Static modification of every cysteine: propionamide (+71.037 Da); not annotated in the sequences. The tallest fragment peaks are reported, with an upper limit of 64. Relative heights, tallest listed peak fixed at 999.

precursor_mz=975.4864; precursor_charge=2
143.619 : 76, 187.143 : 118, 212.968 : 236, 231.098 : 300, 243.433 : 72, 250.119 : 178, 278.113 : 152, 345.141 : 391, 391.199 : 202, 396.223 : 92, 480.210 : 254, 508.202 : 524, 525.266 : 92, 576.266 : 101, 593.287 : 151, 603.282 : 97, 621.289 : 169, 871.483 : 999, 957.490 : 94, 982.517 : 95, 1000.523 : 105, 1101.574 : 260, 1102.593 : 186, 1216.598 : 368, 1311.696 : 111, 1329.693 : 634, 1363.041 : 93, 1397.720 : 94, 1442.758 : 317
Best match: TENYILDTEPGLQESLK [confident]
Formula: C85H136N20O32; Precursor error: -2.4 ppm; Matched intensity: 84%; Bonds covered: 8 of 16; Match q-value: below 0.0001; Protein match: Transmembrane and immunoglobulin domain-containing protein 1 (TMIGD1, Q3T113); Location: 37-53; Species: Bos taurus
Ions assigned: y8 = 871.483; y9 = 1000.523; y10 = 1101.574; y11 = 1216.598; y12 = 1329.693; y13 = 1442.758; b2 = 231.098; b3 = 345.141; b4 = 508.202; b5 = 621.289; y9-H2O = 982.517; y12-H2O = 1311.696; b5-H2O = 603.282; a4 = 480.210; a5 = 593.287; internal-NY-CO = 250.119; internal-NY = 278.113; internal-NYI = 391.199; internal-PGLQ = 396.223; internal-PGLQE = 525.266

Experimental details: The material is from Bos taurus. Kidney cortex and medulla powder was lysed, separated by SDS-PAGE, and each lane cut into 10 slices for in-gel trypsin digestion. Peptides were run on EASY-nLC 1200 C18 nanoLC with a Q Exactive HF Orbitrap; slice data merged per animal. Recorded for this sample: strain: German Holstein; material: kidney cortex and medulla; medium: total mixed ration, 15% crude protein. Proteins were digested with trypsin. The data come from Q Exactive HF.